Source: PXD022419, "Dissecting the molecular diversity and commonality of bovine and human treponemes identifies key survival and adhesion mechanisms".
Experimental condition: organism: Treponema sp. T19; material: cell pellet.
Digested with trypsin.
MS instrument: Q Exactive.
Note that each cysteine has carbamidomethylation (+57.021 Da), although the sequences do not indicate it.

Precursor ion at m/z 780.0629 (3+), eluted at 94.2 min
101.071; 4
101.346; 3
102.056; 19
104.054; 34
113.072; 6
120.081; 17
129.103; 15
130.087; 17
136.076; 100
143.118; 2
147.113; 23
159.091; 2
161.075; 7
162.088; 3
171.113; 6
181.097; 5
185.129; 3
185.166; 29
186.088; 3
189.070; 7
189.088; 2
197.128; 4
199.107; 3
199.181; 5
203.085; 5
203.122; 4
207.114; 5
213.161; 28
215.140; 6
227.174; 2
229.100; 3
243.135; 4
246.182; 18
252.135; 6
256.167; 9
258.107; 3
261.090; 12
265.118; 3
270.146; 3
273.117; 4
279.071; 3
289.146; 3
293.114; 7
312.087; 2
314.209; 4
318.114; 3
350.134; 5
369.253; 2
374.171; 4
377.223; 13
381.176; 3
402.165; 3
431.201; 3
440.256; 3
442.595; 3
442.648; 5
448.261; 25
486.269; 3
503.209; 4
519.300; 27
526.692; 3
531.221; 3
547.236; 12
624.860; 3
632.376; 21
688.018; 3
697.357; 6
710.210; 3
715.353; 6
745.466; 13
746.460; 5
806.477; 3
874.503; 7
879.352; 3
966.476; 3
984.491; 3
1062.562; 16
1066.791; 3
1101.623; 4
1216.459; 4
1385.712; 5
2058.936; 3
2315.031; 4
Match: VLTSGQEPTAYEGMELIAAMVK, firm
Modifications: none
Chemical formula: C102H168N24O34S2
Mass error: +3.1 ppm
Explained intensity: 80%
Backbone bonds with an ion: 13 of 21
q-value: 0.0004
Source protein: PF03932 family protein CutC (cutC, A0AA87TE47)
Neutral mass: 2337.167 Da
Annotation: 136.08 [immonium Y], 104.05 [immonium M], 185.17 [a2], 213.16 [b2], 519.30 [y5], 448.26 [y4], 147.11 [y1], 632.38 [y6], 102.06 [immonium E], 246.18 [y2], 130.09 [y1-17], 1062.56 [y10], 129.10 [y1-18], 745.47 [y7], 377.22 [y3], 261.09 [int. ME], 256.17 [int. IAA], 293.11 [int. YE], 874.50 [y8], 189.07 [int. GM], 161.08 [int. GM-28], 171.11 [int. PT-28], 252.14 [int. PTA-18], 715.35 [b7], 697.36 [b7-18], 215.14 [int. LT], 181.10 [int. PT-18], 199.18 [int. LI-28], 203.09 [int. AM], 350.13 [int. YEG], 243.14 [int. EL], 314.21 [b3], 374.17 [int. TSGQ], 101.07 [immonium Q], 197.13 [int. LT-18], 984.49 [b10], 185.13 [int. IA], 966.48 [b10-18], 318.11 [int. EGM], 270.15 [int. PTA], 258.11 [int. QE], 186.09 [int. GQ], 199.11 [int. PT], 402.17 [int. SGQE], 265.12 [int. YE-28], 440.26 [b5-18], 227.17 [int. LI], 189.09 [int. TS], 369.25 [int. LIAA]